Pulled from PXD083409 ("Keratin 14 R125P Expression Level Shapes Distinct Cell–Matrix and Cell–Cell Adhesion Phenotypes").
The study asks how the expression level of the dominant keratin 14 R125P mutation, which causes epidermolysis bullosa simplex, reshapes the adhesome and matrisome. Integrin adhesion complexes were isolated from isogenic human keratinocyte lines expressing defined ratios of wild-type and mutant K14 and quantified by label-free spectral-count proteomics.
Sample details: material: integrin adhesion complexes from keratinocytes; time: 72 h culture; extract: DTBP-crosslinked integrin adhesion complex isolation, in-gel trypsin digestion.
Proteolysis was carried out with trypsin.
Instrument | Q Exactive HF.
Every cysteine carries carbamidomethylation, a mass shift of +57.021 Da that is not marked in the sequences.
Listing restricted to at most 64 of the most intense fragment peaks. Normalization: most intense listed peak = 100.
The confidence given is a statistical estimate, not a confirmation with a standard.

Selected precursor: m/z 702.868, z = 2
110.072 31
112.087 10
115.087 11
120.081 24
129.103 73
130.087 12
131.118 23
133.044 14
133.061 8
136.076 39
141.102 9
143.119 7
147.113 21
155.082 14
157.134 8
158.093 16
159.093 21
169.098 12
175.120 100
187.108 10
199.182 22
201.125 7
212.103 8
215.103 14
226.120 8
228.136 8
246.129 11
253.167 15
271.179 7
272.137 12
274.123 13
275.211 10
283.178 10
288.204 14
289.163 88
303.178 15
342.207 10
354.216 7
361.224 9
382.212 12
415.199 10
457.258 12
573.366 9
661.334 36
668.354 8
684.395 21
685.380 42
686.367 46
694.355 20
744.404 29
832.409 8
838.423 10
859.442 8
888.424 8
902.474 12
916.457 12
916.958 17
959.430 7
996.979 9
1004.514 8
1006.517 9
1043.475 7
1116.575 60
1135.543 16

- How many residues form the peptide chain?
  Number of residues: 11.

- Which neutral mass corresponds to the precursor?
  1403.721 Da [(m/z − 1.00728) × 2].

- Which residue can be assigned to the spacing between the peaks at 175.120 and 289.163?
  That is a gap of 114.043, so it matches asparagine (N) (residue mass 114.043).

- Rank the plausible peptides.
  * LREFDLQVDNR - high, 99%

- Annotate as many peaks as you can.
  112.087 = imm(R-17); 120.081 = imm(F); 158.093 = y1-17; 175.120 = y1; 253.167 = b2-17; 272.137 = y2-17; 289.163 = y2; 382.212 = b3-17; 661.334 = b5; 694.355 = p-17^2+; 744.404 = y6; 902.474 = b7; 1116.575 = b9; 1135.543 = y9

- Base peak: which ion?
  That peak, m/z 175.120, is y1: the last residue (R), charge 1+.

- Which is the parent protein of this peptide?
  Laminin subunit gamma-2 (LAMC2, Q13753), residues 955 to 965.

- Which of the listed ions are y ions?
  y1, y2, y6 and y9.